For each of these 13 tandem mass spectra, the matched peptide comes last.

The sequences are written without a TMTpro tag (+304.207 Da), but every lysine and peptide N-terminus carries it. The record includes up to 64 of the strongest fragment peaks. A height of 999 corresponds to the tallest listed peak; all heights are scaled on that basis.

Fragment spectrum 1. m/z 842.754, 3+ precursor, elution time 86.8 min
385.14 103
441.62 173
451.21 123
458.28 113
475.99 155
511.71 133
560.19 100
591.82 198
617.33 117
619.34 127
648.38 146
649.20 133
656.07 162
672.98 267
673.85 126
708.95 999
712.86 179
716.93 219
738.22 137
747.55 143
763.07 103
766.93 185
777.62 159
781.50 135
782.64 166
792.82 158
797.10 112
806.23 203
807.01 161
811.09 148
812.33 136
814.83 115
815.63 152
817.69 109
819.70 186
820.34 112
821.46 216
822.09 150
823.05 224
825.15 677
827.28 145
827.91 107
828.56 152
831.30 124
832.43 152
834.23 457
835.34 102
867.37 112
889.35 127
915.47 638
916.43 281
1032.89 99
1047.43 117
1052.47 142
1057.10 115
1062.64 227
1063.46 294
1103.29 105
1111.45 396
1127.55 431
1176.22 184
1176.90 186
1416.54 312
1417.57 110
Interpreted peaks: 915.47: b7, 834.23: y7, 916.43: b7 13C, 1062.64: b18++, 806.23: y14++, 1176.90: b20++, 747.55: y6, 1052.47: y9, 738.22: b12++, 781.50: b13++, 619.34: y5, 385.14: y3-H2O, 835.34: y7 13C
Candidate peptides: {"GSPLNAAPYGIESMSQDTEVR": "90%"}

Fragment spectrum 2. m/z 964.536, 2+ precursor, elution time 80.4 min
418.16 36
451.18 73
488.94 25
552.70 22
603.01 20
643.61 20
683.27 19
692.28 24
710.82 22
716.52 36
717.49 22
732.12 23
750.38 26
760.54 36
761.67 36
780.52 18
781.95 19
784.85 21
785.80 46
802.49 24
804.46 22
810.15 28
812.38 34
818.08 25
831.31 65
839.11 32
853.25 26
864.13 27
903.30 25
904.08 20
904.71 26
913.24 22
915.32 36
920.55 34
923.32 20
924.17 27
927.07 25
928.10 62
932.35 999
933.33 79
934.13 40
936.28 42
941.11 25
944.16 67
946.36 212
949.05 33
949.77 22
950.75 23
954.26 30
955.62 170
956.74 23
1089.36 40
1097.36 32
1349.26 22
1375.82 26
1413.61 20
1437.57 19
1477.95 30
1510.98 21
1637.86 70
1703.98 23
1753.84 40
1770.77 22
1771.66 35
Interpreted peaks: 932.35: a6, 955.62: p-H2O++, 451.18: y1, 831.31: b5, 1089.36: b7, 418.16: b1, 1097.36: y6, 692.28: y3
Candidate peptides: {"LANIDEEM[Oxidation]LQK": "90%"}

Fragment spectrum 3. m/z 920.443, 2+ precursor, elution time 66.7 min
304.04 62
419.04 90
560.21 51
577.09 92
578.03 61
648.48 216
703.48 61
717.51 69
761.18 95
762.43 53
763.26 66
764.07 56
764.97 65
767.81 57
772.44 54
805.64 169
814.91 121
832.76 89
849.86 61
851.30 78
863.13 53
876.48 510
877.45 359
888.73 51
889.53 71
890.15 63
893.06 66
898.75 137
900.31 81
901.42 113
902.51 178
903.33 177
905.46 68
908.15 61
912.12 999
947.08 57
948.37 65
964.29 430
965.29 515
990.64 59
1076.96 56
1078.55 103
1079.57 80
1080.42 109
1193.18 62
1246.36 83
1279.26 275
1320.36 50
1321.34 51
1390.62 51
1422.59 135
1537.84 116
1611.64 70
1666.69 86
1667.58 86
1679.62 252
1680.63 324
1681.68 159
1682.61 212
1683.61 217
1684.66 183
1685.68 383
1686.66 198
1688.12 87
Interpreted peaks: 876.48: b5, 964.29: y8, 877.45: b5 13C, 648.48: b3, 761.18: b4, 577.09: y5, 419.04: b1, 763.26: y6, 304.04: y2, 990.64: b6, 560.21: y5-NH3, 1390.62: b10-NH3
Candidate peptides: {"NTQIDNSWGSEER": "99%"}

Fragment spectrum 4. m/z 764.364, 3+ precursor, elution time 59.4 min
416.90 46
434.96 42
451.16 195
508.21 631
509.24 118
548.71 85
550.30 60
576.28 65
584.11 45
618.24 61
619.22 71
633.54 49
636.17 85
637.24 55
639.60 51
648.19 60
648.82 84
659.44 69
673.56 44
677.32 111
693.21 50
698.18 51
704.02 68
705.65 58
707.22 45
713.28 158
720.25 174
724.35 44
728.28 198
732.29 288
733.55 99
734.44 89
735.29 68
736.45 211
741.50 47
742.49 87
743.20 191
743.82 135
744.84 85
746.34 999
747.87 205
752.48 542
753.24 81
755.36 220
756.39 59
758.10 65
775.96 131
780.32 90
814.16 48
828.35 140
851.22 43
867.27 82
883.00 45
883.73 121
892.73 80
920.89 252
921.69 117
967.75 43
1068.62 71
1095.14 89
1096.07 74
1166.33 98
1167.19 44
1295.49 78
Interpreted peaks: 746.34: b5-H2O, 508.21: y2, 755.36: y12-H2O++, 451.16: y1, 828.35: b14++ or y14++, 509.24: y2 13C, 1166.33: b9, 780.32: y5, 636.17: b3 or y3, 867.27: y6, 1295.49: b10, 648.19: b10++, 693.21: b4, 1167.19: b9 13C, 851.22: b6
Candidate peptides: {"ESDGASDEAEESGSQGK": "99%"}

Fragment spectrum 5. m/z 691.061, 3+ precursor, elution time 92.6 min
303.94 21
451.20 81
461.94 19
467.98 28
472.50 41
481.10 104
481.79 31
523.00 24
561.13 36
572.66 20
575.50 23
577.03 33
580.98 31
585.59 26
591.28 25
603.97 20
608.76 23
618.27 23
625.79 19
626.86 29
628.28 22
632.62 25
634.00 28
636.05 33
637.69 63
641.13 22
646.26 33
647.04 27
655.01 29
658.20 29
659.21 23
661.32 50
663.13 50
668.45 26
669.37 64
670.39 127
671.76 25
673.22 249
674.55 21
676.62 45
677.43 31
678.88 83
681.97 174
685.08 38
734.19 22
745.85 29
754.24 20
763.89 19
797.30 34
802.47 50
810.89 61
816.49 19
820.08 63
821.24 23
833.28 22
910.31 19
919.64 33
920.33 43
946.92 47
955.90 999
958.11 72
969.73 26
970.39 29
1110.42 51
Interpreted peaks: 481.10: y5++, 451.20: y1, 810.89: b11++, 1110.42: b7, 797.30: b4, 745.85: y10++, 833.28: y4
Candidate peptides: {"YLSELAEQPERK": "99%"}

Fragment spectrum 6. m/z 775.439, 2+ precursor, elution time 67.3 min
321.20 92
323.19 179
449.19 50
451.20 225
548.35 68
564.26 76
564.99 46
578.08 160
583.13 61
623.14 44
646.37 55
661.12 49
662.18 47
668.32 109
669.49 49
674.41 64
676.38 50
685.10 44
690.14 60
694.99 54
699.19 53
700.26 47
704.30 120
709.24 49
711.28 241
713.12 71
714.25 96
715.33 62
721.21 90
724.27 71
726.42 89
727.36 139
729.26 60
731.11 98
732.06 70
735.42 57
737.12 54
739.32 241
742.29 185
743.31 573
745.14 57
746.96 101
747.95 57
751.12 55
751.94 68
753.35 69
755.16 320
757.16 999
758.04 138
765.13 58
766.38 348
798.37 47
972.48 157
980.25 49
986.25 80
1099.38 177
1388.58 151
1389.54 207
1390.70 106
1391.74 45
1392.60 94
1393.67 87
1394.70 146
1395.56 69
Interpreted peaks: 766.38: p-H2O++, 451.20: y1, 1099.38: b8, 578.08: b3, 972.48: y6, 727.36: y3, 986.25: b7, 564.26: y2, 724.27: a5, 798.37: y4
Candidate peptides: {"GTDSSAYIK": "90%"}

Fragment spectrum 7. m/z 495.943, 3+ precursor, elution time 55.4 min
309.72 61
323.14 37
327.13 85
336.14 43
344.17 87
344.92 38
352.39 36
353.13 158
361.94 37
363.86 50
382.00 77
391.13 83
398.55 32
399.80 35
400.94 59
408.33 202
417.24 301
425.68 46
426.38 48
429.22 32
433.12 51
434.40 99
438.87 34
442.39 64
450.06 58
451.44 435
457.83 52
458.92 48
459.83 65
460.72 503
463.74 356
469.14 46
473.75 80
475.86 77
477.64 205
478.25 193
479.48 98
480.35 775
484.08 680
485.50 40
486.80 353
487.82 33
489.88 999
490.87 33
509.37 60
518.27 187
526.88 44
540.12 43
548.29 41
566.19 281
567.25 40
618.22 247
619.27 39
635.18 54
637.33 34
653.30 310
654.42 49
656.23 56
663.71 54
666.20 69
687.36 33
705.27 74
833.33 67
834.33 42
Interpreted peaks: 489.88: p-H2O+++, 460.72: b7++, 653.30: y3, 417.24: b6++, 566.19: y2, 618.22: b4, 408.33: b6-H2O++, 518.27: b8++ or y8-H2O++, 353.13: b5++, 344.17: b5-H2O++, 327.13: y3++, 391.13: y4++, 705.27: b5, 833.33: b6, 433.12: b1, 654.42: y3 13C, 834.33: b6 13C, 567.25: y2 13C, 619.27: b4 13C
Candidate peptides: {"QGGASQSDK": "99%"}

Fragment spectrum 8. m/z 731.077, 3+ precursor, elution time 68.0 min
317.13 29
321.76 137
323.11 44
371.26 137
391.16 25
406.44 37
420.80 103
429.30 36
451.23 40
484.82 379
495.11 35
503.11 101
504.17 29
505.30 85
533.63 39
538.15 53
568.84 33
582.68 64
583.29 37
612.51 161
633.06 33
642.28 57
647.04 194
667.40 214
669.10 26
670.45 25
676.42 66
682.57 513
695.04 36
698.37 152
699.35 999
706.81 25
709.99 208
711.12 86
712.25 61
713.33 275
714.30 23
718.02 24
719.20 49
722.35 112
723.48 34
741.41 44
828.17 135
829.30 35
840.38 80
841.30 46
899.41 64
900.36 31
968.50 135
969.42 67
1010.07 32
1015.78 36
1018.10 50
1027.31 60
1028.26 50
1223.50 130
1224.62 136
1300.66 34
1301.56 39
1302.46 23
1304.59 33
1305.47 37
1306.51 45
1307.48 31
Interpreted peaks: 682.57: b10++, 484.82: b6++, 713.33: a4, 667.40: y13-H2O++, 647.04: b9++, 612.51: y12++, 321.76: b3++, 371.26: b4++, 828.17: y8, 968.50: b6, 1223.50: y12, 420.80: b5++, 503.11: y5, 505.30: b2 or y10-H2O++, 840.38: b5, 969.42: b6 13C, 676.42: y13++, 899.41: y9, 1027.31: y10, 642.28: b3, 1028.26: y10 13C, 841.30: b5 13C, 741.41: b4, 829.30: y8 13C, 900.36: y9 13C, 317.13: y3, 504.17: y5 13C
Candidate peptides: {"TVHVVQPVQAVPEGEAAR": "99%"}

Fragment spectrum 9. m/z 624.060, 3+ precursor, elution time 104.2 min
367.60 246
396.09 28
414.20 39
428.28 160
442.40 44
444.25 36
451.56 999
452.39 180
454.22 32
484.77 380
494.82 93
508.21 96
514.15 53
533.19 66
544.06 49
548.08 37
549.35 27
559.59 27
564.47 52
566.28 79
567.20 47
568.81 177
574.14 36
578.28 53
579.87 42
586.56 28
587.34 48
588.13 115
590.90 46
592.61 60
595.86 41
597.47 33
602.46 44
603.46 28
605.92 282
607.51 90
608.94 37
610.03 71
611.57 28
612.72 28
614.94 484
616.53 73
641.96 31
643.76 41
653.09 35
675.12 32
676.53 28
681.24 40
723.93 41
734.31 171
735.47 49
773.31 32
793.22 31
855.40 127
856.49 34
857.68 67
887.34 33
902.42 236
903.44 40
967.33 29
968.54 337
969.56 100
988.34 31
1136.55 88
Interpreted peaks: 451.56: y6++, 484.77: b7++, 968.54: b7, 367.60: y4++, 902.42: y6, 568.81: b9++, 734.31: y4, 428.28: b6++, 855.40: b6, 969.56: b7 13C, 508.21: y7++, 1136.55: b9, 566.28: y2, 735.47: y4 13C, 903.44: y6 13C, 856.49: b6 13C, 641.96: y10++
Candidate peptides: {"GLLPGLLPAPADK": "99%"}

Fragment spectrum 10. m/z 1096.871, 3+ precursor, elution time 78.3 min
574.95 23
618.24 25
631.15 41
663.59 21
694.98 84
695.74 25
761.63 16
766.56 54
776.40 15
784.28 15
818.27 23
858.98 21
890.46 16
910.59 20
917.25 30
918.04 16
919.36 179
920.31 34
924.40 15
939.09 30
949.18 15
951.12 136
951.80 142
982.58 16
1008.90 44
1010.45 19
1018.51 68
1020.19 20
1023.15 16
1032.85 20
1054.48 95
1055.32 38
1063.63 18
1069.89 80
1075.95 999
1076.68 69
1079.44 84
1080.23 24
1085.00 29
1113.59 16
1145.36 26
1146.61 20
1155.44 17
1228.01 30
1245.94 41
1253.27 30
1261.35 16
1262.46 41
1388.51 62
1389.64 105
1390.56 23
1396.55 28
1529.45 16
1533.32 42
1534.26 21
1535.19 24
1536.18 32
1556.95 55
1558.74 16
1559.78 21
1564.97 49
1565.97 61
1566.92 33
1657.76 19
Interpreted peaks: 951.12: y14++ or b15++, 694.98: y9++ or b10++, 917.25: b6, 1145.36: b8, 618.24: b3, 818.27: b5
Candidate peptides: {"ELAAEVEVQDGPNEDGEM[Oxidation]FM[Oxidation]RPGK": "90%"}

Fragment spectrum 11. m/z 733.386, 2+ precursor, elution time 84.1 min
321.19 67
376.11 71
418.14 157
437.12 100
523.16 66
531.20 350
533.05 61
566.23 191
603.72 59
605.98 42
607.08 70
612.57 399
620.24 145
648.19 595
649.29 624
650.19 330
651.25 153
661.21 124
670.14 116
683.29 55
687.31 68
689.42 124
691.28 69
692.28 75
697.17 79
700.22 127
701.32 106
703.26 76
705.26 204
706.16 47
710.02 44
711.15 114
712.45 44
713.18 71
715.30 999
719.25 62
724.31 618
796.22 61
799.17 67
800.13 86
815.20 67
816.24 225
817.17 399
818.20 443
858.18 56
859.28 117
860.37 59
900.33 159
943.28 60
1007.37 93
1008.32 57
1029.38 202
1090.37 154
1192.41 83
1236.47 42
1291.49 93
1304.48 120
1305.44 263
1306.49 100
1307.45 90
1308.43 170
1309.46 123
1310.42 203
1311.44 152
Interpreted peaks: 724.31: p-H2O++, 1029.38: b6, 566.23: y4, 900.33: b5, 1090.37: y8, 670.14: b3, 437.12: y3, 1291.49: b8, 1192.41: b7, 376.11: b1, 523.16: b2, 796.22: y6, 943.28: y7
Candidate peptides: {"AFFTEEYVR": "90%"}

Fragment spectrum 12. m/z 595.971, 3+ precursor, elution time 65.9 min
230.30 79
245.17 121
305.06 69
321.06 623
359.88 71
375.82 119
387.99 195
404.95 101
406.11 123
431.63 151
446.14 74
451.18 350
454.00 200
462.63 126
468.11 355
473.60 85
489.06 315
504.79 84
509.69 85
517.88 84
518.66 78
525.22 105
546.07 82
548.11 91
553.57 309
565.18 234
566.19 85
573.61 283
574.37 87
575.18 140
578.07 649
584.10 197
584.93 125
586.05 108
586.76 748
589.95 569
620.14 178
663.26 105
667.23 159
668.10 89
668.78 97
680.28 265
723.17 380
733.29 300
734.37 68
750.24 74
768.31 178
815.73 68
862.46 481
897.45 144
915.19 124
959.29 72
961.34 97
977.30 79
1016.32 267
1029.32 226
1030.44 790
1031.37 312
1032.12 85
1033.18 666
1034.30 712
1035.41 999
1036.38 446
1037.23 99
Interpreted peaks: 589.95: p-H2O+++, 862.46: b5, 451.18: y1, 489.06: b6++, 553.57: b7++, 733.29: b4, 680.28: y3, 565.18: y2, 620.14: b3, 431.63: b5++, 462.63: y5++, 663.26: y3-NH3, 566.19: y2 13C, 977.30: b6, 959.29: b6-H2O, 734.37: b4 13C
Candidate peptides: {"DEALEDEDNK": "99%"}

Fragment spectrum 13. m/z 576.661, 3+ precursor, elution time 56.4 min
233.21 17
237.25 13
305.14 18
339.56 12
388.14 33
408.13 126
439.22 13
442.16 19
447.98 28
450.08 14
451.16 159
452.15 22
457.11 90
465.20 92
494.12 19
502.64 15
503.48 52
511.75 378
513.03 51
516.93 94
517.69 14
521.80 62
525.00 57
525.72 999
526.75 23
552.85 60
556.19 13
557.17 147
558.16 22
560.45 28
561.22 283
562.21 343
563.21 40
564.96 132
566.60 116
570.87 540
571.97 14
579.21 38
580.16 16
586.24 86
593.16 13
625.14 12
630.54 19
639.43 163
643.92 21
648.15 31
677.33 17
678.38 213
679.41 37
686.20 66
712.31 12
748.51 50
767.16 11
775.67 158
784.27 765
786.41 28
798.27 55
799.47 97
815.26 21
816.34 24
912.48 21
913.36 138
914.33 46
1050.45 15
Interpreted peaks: 525.72: b6++, 570.87: p-H2O+++, 562.21: y2-NH3, 561.22: y2-H2O, 678.38: y3, 639.43: b8++, 451.16: y1, 557.17: b2, 913.36: b5, 408.13: y4++, 566.60: b7-H2O++ or b7-NH3++, 799.47: b4, 516.93: b6-H2O++, 465.20: y5++, 457.11: b5++, 586.24: y7++, 686.20: b3, 521.80: y6++, 914.33: b5 13C, 563.21: y2-NH3 13C, 579.21: y2, 679.41: y3 13C, 558.16: b2 13C, 452.15: y1 13C, 815.26: y4, 643.92: y8++, 580.16: y2 13C, 1050.45: b6
Candidate peptides: {"HDEINHVQK": "99%"}

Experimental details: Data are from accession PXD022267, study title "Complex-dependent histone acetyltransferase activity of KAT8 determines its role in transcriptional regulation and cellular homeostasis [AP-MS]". This one is from Homo sapiens. The study examines how the acetyltransferase KAT8 acts within the NSL and MSL complexes in human cells. For this interactome part, FLAG-tagged NSL complex members (KANSL2, KANSL3, KAT8) were immunoprecipitated from THP-1 cells and compared with parental THP-1 cells, four replicates each, multiplexed with TMTpro. The protein sample was treated with trypsin for digestion. Acquired on Orbitrap Fusion Lumos with CID. Fragment masses are of low resolution, good to about 0.5 m/z.